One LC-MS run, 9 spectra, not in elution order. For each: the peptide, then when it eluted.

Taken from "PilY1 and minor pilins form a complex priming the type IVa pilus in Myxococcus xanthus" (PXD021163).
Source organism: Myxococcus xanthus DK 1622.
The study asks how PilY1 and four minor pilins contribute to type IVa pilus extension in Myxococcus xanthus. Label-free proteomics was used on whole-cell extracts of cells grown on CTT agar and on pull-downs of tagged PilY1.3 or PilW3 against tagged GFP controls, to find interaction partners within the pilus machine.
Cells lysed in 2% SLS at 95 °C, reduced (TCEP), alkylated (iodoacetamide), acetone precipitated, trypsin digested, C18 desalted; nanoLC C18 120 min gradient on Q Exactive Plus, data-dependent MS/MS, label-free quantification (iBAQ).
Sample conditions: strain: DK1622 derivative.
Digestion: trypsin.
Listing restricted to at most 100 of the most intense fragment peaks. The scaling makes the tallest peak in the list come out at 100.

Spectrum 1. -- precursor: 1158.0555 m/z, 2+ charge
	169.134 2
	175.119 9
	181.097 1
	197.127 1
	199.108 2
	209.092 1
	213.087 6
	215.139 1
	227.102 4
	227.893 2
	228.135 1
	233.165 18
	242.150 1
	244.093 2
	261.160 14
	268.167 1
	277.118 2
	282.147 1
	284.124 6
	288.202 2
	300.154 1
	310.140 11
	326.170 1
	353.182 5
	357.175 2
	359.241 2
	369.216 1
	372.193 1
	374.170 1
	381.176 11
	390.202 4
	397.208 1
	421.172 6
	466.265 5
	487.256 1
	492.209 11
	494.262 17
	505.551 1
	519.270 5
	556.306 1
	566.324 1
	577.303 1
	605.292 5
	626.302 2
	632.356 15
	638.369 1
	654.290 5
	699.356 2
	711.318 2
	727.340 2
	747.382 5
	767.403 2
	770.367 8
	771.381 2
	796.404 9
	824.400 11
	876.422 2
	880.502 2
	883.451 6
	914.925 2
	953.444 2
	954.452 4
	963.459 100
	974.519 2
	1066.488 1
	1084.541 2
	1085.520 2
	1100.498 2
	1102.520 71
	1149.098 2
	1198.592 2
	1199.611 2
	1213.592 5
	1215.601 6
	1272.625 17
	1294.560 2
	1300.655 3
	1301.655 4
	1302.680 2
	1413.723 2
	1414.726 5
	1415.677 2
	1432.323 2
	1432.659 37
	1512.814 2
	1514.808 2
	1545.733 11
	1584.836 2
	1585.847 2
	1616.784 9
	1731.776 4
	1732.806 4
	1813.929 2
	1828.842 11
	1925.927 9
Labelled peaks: 175.12 is y1 +R; 288.20 is y2 +L; 359.24 is y3 +A; 519.27 is y4 +C(cam); 632.36 is y5 +L; 747.38 is y6 +D; 876.42 is y7 +E; 1102.52 is y9 +PE; 1215.60 is y10 +L; 1272.63 is y11 +G; 1432.66 is y12 +C(cam); 1545.73 is y13 +I; 1616.78 is y14 +A; 1828.84 is y16 +PD; 914.93 is y16^2; 1925.93 is y17 +P; 963.46 is y17^2; 261.16 is b2 +IF; 390.20 is b3 +E; 487.26 is b4 +P; 770.37 is b7 +PDA; 883.45 is b8 +I; 1100.50 is b10 +C(cam)G; 1213.59 is b11 +L; 1198.59 is y10-17; 954.45 is y17-18^2; 372.19 is b3-18; 233.17 is a2; 199.11 is EP-28 internal; 209.09 is EP-18 internal; 213.09 is PD internal; 227.10 is EP internal; 268.17 is GLP internal; 277.12 is FE internal; 284.12 is PDA internal; 300.15 is DAI internal; 310.14 is PPD internal; 374.17 is FEP internal; 381.18 is PPDA internal; 397.21 is PDAI internal; 494.26 is PPDAI internal; 654.29 is PPDAIC(cam) internal
Rank 1: IFEPPDAIC(cam)GLPEEDLC(cam)ALR - 99%
tR = 92.6 min

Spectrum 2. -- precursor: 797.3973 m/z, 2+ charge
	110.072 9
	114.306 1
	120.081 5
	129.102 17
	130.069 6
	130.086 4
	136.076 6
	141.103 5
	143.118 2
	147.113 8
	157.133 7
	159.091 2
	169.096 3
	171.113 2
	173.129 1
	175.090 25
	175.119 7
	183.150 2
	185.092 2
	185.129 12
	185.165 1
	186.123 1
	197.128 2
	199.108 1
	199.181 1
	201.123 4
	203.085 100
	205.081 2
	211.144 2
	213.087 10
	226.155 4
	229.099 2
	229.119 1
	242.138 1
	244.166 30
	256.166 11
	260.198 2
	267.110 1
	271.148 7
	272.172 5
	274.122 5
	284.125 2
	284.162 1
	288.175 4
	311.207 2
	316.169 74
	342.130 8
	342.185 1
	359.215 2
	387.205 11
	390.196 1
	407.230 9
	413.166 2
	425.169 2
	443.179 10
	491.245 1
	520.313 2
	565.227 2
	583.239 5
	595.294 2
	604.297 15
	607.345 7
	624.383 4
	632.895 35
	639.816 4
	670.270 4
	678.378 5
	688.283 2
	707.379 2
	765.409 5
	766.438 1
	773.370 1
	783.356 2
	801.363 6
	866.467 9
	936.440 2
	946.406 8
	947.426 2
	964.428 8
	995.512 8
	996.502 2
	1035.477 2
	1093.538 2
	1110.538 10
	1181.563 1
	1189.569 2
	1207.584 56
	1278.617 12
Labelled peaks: 147.11 is y1 +K; 244.17 is y2 +P; 407.23 is y3 +Y; 520.31 is y4 +L; 607.35 is y5 +S; 678.38 is y6 +A; 765.41 is y7 +S; 866.47 is y8 +T; 995.51 is y9 +E; 1110.54 is y10 +D; 1207.58 is y11 +P; 604.30 is y11^2; 1278.62 is y12 +A; 639.82 is y12^2; 203.09 is b2 +MA; 316.17 is b3 +I; 387.21 is b4 +A; 129.10 is y1-18; 130.09 is y1-17; 226.16 is y2-18; 390.20 is y3-17; 1189.57 is y11-18; 595.29 is y11-18^2; 175.09 is a2; 288.18 is a3; 141.10 is AP-28 internal; 157.13 is AI-28 internal; 169.10 is AP internal; 173.13 is SL-28 internal; 185.09 is PD-28 internal; 185.13 is AI internal; 201.12 is SL internal; 213.09 is PD internal; 256.17 is AIA internal; 284.13 is APD internal; 342.13 is PDE internal; 413.17 is APDE internal; 443.18 is PDET internal; 136.08 is imm(Y)
Rank 1: MAIAPDETSASLYPK - 99%
tR = 53.5 min

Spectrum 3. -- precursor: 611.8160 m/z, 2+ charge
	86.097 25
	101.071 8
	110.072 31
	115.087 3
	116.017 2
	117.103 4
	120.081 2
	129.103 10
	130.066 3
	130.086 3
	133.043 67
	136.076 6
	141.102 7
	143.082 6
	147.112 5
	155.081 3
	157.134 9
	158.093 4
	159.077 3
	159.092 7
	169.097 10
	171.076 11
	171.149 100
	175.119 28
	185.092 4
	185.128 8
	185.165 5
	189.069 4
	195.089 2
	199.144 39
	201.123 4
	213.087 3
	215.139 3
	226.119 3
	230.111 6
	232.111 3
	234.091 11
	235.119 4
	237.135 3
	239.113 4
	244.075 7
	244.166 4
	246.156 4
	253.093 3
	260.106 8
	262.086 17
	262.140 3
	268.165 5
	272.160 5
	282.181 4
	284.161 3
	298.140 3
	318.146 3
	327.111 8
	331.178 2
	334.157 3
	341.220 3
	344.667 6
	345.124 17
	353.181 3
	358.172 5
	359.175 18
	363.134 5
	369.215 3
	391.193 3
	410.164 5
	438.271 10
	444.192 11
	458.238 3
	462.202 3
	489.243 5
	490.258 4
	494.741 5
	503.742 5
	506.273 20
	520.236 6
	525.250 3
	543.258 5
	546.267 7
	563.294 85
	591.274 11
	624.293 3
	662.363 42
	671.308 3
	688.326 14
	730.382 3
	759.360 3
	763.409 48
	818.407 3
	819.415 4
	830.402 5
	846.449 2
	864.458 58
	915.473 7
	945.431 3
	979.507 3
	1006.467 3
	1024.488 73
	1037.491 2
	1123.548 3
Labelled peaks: 175.12 is y1 +R; 246.16 is y2 +A; 506.27 is y4 +PY; 563.29 is y5 +G; 662.36 is y6 +V; 763.41 is y7 +T; 864.46 is y8 +T; 1024.49 is y9 +C(cam); 1123.55 is y10 +V; 199.14 is b2 +VV; 359.18 is b3 +C(cam); 158.09 is y1-17; 489.24 is y4-17; 546.27 is y5-17; 846.45 is y8-18; 503.74 is y9-18^2; 543.26 is b5-18; 171.15 is a2; 331.18 is a3; 155.08 is GP internal; 201.12 is TV internal; 232.11 is VC(cam)-28 internal; 234.09 is C(cam)T-28 internal; 244.08 is C(cam)T-18 internal; 260.11 is VC(cam) internal; 262.09 is C(cam)T internal; 318.15 is GPY internal; 345.12 is C(cam)TT-18 internal; 363.13 is C(cam)TT internal; 462.20 is VC(cam)TT internal; 133.04 is imm(C(cam)); 136.08 is imm(Y)
Rank 1: VVC(cam)TTVGPYAR - 99%
tR = 29.8 min

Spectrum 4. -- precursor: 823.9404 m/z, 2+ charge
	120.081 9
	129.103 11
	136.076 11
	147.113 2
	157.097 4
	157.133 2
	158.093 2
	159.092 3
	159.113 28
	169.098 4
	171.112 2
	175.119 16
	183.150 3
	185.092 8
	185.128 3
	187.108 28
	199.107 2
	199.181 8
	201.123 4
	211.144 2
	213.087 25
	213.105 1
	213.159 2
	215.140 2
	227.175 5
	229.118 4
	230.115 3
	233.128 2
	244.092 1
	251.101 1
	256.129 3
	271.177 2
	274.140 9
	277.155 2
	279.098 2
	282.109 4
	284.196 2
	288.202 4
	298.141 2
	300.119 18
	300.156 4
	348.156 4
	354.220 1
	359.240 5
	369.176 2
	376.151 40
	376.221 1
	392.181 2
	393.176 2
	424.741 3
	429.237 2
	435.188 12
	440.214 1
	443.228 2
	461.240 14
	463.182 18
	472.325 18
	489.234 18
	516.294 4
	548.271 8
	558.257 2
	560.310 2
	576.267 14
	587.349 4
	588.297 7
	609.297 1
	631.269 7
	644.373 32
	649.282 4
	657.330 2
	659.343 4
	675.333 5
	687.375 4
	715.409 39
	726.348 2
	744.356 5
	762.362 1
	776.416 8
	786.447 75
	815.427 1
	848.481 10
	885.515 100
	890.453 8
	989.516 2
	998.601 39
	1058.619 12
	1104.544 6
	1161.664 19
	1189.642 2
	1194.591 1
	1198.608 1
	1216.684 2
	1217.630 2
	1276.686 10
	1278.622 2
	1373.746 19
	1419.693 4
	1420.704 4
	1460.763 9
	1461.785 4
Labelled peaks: 175.12 is y1 +R; 288.20 is y2 +L; 359.24 is y3 +A; 472.33 is y4 +L; 587.35 is y5 +D; 644.37 is y6 +G; 715.41 is y7 +A; 786.45 is y8 +A; 885.52 is y9 +V; 998.60 is y10 +I; 1161.66 is y11 +Y; 1276.69 is y12 +D; 1373.75 is y13 +P; 687.38 is y13^2; 1460.76 is y14 +S; 187.11 is b2 +SV; 274.14 is b3 +S; 649.28 is b6 +PDY; 762.36 is b7 +I; 158.09 is y1-17; 271.18 is y2-17; 169.10 is b2-18; 256.13 is b3-18; 631.27 is b6-18; 744.36 is b7-18; 159.11 is a2; 815.43 is prec-17^2; 157.10 is SP-28 internal; 157.13 is LA-28 internal; 171.11 is VA internal; 185.09 is SP internal; 185.13 is LA internal; 201.12 is DL-28 internal; 213.09 is PD internal; 213.16 is IV internal; 229.12 is DL internal; 244.09 is AGD internal; 251.10 is DY-28 internal; 277.16 is YI internal; 279.10 is DY internal; 282.11 is SPD-18 internal; 284.20 is IVA internal; 300.12 is SPD internal; 300.16 is DLA internal; 376.15 is PDY internal; 376.22 is YIV internal; 392.18 is DYI internal; 463.18 is SPDY internal; 489.23 is PDYI internal; 659.34 is PDYIVA internal; 136.08 is imm(Y)
Rank 1: SVSPDYIVAAGDLALR - 99%
tR = 83.1 min

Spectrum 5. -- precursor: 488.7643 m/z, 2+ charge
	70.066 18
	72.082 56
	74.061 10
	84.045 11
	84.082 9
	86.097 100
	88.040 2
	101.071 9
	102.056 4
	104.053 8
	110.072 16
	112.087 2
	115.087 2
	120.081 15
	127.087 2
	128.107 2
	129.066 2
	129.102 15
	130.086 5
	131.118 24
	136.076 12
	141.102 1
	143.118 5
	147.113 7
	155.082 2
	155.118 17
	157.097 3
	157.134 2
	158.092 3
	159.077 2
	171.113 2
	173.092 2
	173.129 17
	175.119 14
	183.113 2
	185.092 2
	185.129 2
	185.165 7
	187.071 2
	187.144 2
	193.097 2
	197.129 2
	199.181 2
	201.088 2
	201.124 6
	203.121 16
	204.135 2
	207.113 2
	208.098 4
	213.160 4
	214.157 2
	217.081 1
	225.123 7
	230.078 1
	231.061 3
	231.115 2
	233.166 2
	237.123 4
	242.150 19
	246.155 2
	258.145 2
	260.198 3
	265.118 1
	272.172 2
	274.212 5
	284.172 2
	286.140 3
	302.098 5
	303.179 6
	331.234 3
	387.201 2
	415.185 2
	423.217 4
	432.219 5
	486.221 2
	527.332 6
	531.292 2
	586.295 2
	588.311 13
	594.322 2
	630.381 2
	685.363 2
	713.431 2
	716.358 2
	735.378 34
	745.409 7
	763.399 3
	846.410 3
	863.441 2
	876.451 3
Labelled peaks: 175.12 is y1 +R; 303.18 is y3 +AG; 432.22 is y4 +E; 531.29 is y5 +V; 588.31 is y6 +G; 735.38 is y7 +F; 863.44 is y8 +Q; 242.15 is b2 +LQ; 158.09 is y1-17; 208.10 is y4-17^2; 846.41 is y8-17; 423.22 is y8-18^2; 225.12 is b2-17; 214.16 is a2; 129.07 is AG internal; 129.10 is GV-28 internal; 157.10 is GV internal; 173.09 is EA-28 internal; 201.09 is EA internal; 286.14 is GVE internal; 72.08 is imm(V); 84.05 is imm(E-18); 86.10 is imm(L/I); 101.07 is imm(Q); 102.06 is imm(E); 112.09 is imm(R-17); 120.08 is imm(F)
Rank 1: LQFGVEAGR - 99%
tR = 39.3 min

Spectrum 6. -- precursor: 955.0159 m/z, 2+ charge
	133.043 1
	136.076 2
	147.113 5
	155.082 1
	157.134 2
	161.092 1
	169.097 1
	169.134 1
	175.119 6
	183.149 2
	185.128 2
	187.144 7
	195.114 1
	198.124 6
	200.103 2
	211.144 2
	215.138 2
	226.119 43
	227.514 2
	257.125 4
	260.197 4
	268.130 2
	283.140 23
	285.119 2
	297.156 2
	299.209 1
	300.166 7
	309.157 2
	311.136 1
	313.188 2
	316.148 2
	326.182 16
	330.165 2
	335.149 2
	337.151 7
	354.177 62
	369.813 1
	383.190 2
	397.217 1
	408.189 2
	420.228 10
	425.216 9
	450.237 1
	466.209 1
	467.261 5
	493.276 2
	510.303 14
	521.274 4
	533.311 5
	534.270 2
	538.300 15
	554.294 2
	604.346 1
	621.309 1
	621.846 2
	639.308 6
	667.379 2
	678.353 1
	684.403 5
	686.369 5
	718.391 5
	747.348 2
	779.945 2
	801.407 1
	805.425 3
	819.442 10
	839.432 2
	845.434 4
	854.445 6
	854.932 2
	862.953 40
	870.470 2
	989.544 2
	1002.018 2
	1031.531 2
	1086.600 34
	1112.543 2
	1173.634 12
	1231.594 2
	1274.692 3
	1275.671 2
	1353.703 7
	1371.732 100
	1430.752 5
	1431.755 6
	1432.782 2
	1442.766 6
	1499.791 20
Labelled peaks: 147.11 is y1 +K; 260.20 is y2 +L; 420.23 is y3 +C(cam); 533.31 is y4 +L; 604.35 is y5 +A; 718.39 is y6 +N; 819.44 is y7 +T; 989.54 is y9 +GI; 1086.60 is y10 +P; 1173.63 is y11 +S; 1371.73 is y13 +PT; 686.37 is y13^2; 1442.77 is y14 +A; 1499.79 is y15 +G; 862.95 is y17^2 +PQ; 185.13 is b2 +AL; 467.26 is b5 +PQG; 538.30 is b6 +A; 854.45 is y17-17^2; 450.24 is b5-17; 521.27 is b6-17; 805.43 is b9-18; 157.13 is a2; 510.30 is a6; 155.08 is PG internal; 169.10 is AP internal; 183.15 is LP-28 internal; 187.14 is IT-28 internal; 198.12 is PQ-28 internal; 211.14 is LP internal; 215.14 is IT internal; 226.12 is PQ internal; 257.13 is QGA internal; 283.14 is PQG internal; 354.18 is PQGA internal; 383.19 is PTSP internal; 554.29 is PGITNA internal; 133.04 is imm(C(cam))
Rank 1: ALPQGAPTSPGITNALC(cam)LK - 99%
tR = 69.4 min

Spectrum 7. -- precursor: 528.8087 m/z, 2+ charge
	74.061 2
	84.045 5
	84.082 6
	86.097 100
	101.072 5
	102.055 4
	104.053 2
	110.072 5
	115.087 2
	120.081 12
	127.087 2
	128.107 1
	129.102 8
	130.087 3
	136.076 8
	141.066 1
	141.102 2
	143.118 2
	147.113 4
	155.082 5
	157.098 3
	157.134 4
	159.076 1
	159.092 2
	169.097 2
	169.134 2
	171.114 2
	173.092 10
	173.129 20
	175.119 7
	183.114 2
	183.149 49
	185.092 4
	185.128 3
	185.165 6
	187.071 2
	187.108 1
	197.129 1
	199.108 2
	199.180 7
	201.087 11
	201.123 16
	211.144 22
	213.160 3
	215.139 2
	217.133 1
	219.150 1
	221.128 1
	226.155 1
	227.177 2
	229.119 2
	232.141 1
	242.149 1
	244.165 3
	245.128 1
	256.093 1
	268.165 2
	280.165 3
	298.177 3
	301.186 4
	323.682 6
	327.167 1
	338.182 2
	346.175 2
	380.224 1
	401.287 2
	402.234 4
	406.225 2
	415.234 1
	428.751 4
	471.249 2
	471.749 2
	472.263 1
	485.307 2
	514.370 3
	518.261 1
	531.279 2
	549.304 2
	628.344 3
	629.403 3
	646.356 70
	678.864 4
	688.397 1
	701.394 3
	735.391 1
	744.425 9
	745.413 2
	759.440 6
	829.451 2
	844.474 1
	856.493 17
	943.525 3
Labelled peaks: 147.11 is y1 +K; 244.17 is y2 +P; 301.19 is y3 +G; 402.23 is y4 +T; 549.30 is y5 +F; 646.36 is y6 +P; 323.68 is y6^2; 759.44 is y7 +L; 380.22 is y7^2; 856.49 is y8 +P; 428.75 is y8^2; 943.53 is y9 +S; 472.26 is y9^2; 201.12 is b2 +IS; 298.18 is b3 +P; 129.10 is y1-18; 130.09 is y1-17; 226.16 is y2-18; 628.34 is y6-18; 183.11 is b2-18; 280.17 is b3-18; 173.13 is a2; 127.09 is GP-28 internal; 141.07 is TG-18 internal; 155.08 is GP internal; 157.10 is SP-28 internal; 159.08 is TG internal; 183.15 is PL-28 internal; 185.09 is SP internal; 211.14 is PL internal; 217.13 is PF-28 internal; 245.13 is PF internal; 346.18 is PFT internal; 74.06 is imm(T); 84.08 is imm(K-17); 86.10 is imm(L/I); 120.08 is imm(F)
Rank 1: ISPLPFTGPK - 99%
tR = 58.5 min

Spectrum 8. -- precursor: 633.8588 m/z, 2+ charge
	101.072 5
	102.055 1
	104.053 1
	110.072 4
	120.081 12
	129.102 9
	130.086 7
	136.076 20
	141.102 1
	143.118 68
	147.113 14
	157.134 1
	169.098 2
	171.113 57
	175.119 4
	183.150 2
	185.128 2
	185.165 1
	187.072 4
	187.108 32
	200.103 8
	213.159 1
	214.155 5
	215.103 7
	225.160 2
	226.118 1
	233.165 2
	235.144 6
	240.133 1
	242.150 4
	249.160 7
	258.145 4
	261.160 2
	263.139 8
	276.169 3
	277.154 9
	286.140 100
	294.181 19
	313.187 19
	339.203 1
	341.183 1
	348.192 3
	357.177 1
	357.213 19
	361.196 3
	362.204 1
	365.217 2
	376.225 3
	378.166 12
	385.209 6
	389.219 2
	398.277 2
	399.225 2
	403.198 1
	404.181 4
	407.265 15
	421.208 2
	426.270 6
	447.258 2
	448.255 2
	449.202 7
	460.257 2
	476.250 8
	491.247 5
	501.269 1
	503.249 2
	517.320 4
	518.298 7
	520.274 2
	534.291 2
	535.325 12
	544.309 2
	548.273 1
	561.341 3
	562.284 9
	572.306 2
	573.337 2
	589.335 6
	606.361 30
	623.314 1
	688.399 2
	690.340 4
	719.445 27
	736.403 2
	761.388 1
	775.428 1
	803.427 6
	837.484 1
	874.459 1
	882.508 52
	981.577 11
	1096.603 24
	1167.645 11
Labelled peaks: 147.11 is y1 +K; 294.18 is y2 +F; 407.27 is y3 +L; 535.33 is y4 +Q; 606.36 is y5 +A; 719.45 is y6 +L; 882.51 is y7 +Y; 981.58 is y8 +V; 1096.60 is y9 +D; 1167.65 is y10 +A; 171.11 is b2 +VA; 286.14 is b3 +D; 385.21 is b4 +V; 548.27 is b5 +Y; 129.10 is y1-18; 130.09 is y1-17; 276.17 is y2-18; 277.15 is y2-17; 518.30 is y4-17; 589.34 is y5-17; 143.12 is a2; 258.15 is a3; 357.21 is a4; 520.27 is a5; 157.13 is LA-28 internal; 185.13 is LA internal; 187.07 is AD internal; 187.11 is DV-28 internal; 200.10 is AQ internal; 214.16 is QL-28 internal; 215.10 is DV internal; 233.17 is LF-28 internal; 235.14 is VY-28 internal; 242.15 is QL internal; 261.16 is LF internal; 263.14 is VY internal; 313.19 is LAQ internal; 348.19 is YLA internal; 376.23 is VYL internal; 378.17 is DVY internal; 389.22 is QLF internal; 426.27 is LAQL internal; 447.26 is VYLA internal; 449.20 is ADVY internal; 460.26 is AQLF internal; 476.25 is YLAQ internal; 491.25 is DVYL internal; 101.07 is imm(Q); 120.08 is imm(F); 136.08 is imm(Y)
Rank 1: VADVYLAQLFK - 99%
tR = 87.9 min

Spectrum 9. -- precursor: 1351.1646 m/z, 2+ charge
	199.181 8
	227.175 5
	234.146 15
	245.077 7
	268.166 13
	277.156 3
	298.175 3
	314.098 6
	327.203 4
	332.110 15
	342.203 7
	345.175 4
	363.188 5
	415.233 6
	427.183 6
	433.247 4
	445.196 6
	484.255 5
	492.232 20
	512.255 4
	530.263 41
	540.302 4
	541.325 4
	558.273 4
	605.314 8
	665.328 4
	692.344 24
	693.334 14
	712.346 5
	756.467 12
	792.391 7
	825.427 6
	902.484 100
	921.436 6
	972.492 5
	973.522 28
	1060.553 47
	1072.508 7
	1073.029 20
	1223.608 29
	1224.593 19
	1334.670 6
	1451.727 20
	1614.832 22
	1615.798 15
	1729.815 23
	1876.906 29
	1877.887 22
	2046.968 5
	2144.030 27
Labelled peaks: 234.15 is y2 +SK; 363.19 is y3 +E; 492.23 is y4 +E; 605.31 is y5 +L; 692.34 is y6 +S; 902.48 is y8 +PL; 973.52 is y9 +A; 1060.55 is y10 +S; 1223.61 is y11 +Y; 1451.73 is y13 +VE; 1729.82 is y15 +DY; 1876.91 is y16 +F; 2046.97 is y18 +GL; 2144.03 is y19 +P; 1072.51 is y19^2; 227.18 is b2 +LL; 342.20 is b3 +D; 558.27 is b5 +ES; 712.35 is b7 +PG; 825.43 is b8 +L; 972.49 is b9 +F; 345.18 is y3-18; 1334.67 is y12-18; 199.18 is a2; 245.08 is DE internal; 268.17 is PGL internal; 298.18 is PLS internal; 314.10 is DES-18 internal; 332.11 is DES internal; 415.23 is PGLF internal; 530.26 is PGLFD internal; 540.30 is PLSLE internal
Rank 1: LLDESPGLFDYVEYSAPLSLEESK - 99%
tR = 105.8 min